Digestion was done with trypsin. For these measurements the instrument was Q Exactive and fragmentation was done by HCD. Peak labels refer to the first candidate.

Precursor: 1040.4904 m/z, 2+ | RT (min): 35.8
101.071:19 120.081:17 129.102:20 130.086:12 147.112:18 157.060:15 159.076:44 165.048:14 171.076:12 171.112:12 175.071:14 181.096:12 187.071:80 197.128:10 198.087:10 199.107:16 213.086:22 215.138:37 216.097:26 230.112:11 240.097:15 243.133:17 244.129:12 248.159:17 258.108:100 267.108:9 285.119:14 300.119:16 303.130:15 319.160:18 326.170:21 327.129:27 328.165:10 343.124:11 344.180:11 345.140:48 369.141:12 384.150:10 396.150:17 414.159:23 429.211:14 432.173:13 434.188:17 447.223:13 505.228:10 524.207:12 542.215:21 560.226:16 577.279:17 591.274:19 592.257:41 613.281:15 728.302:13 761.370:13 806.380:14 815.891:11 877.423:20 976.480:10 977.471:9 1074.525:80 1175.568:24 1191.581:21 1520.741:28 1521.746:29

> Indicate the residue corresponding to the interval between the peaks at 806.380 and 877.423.
The residue mass of alanine (A) is 71.037, which matches the gap of 71.043.

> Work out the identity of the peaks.
101.071 -> immonium Q, 129.102 -> y1-H2O, 130.086 -> y1-NH3, 147.112 -> y1, 215.138 -> a2, 243.133 -> b2, 244.129 -> y2-H2O, 319.160 -> y3, 326.170 -> b3-H2O, 344.180 -> b3, 434.188 -> y4, 505.228 -> y5, 592.257 -> y6, 806.380 -> y8, 877.423 -> y9, 1191.581 -> y12

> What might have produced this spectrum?
EITSSEEISQVATISAN[+0.9840]GDK - secure

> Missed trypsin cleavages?
Missed cleavages: none.

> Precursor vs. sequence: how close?
The calculated m/z is 1040.5000, so the error is -9.3 ppm.

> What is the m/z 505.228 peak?
m/z 505.228 represents y5, namely the last 5 residues (ANGDK), charge 1+.